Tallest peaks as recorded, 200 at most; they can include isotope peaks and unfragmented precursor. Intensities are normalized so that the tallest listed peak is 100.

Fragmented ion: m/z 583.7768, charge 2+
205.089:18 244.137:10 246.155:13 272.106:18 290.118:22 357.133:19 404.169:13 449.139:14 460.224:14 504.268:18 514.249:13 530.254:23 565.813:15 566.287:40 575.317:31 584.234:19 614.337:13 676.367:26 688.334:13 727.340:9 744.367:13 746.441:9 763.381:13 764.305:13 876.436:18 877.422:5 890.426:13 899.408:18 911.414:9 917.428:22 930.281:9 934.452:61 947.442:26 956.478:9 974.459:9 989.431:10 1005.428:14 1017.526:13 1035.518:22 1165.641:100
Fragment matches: 504.268 [y4], 575.317 [y5], 676.367 [y6], 763.381 [y7], 877.422 [y8], 934.452 [y9], 1035.518 [y10], 290.118 [b3], 917.428 [y9-17], 272.106 [b3-18]
Match: MTGNSTAEVTR
Assignment confidence: secure
Not ruled out: none close
Elemental formula: C45H79N15O19S
Calculated monoisotopic mass: 1165.5397 Da
Share of listed intensity explained: 31%
Bonds covered: 7 of 10
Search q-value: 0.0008
Residues the ladder does not order: E8-R11

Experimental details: Sediment microbial proteins extracted, stacking SDS-PAGE gel, in-gel trypsin digestion, C18 StageTip desalting, nanoLC C18 (75 µm x 15 cm) on TripleTOF 5600, searched against site metagenomes. Recorded for this sample: organism: marine sediment microbial community; material: marine sediment proteome. Enzyme used for proteolysis: trypsin. The instrument in this experiment was TripleTOF 5600.